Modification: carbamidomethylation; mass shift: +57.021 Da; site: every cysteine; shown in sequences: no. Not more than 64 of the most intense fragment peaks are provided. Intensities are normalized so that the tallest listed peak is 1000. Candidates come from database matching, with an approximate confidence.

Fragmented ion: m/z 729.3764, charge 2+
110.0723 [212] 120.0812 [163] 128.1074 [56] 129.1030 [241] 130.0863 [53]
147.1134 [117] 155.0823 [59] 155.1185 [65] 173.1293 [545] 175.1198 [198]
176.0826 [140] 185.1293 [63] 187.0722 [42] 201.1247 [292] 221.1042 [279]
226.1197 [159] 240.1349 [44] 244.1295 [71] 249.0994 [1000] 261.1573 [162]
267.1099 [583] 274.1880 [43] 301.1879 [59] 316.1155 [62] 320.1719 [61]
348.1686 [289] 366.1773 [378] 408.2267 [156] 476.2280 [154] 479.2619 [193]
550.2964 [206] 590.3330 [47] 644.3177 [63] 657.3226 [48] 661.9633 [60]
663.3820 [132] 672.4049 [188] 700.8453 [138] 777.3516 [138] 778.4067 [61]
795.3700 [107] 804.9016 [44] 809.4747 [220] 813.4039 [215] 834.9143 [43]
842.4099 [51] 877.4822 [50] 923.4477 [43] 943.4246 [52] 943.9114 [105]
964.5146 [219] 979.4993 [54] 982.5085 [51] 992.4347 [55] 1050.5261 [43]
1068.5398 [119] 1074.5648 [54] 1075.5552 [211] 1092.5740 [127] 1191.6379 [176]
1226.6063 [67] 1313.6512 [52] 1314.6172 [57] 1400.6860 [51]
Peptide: EHVQSVDIAAFNK (0.99)
PTMs: none | Formula: C64H100N18O21 | Calculated monoisotopic mass: 1456.7310 Da | Explained intensity: 58% | Cleavages seen: 11 of 12 | Observed mass: 1456.738 Da | Order not shown by the fragments: E1-H2
Peak annotations:
110.07 → Imm-H
120.08 → Imm-F
129.10 → y1-18
130.09 → y1-17
147.11 → y1
185.13 → int IA
244.13 → y2-17
249.10 → b2-18
261.16 → y2
267.11 → b2
348.17 → b3-18
366.18 → b3
408.23 → y3
476.23 → b4-18
479.26 → y4
550.30 → y5
663.38 → y6
777.35 → b7-18
778.41 → y7
795.37 → b7
877.48 → y8
964.51 → y9
979.50 → b9
1050.53 → b10
1074.56 → y10-18
1075.56 → y10-17
1092.57 → y10
1191.64 → y11

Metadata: The sample analysed here came from Homo sapiens. Fragmentation method: HCD.